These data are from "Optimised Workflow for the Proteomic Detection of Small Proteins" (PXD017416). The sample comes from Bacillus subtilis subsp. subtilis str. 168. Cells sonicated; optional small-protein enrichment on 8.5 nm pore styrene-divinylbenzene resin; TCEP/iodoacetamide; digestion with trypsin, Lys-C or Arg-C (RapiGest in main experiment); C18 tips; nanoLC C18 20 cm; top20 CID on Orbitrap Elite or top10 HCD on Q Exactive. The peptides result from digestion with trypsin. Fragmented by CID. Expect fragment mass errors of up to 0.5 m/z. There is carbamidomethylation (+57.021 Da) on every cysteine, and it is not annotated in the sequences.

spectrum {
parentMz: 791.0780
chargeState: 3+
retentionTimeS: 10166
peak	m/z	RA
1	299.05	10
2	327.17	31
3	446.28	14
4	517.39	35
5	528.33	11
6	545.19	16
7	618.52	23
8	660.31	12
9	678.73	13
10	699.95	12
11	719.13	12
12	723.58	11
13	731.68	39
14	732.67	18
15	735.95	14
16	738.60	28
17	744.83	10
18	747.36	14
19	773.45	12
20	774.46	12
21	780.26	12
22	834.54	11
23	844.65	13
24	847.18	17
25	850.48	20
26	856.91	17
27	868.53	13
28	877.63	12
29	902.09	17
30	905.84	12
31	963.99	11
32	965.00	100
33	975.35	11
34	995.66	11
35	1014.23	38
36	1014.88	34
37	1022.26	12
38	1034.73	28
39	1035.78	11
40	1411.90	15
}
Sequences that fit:
1. [Carbamyl]-DGEVTDEILQAALEIITEQLK - 0.75
Neutral mass: 2370.212 Da
Peaks accounted for:
327.17 → b3-H2O
517.39 → y4
545.19 → b5
618.52 → y5
660.31 → b6
699.95 → b13²⁺
731.68 → y6
732.67 → y6 iso1
844.65 → y7
856.91 → y15²⁺
868.53 → b16-H2O²⁺
877.63 → b16²⁺
965.00 → y17²⁺
1014.23 → y18²⁺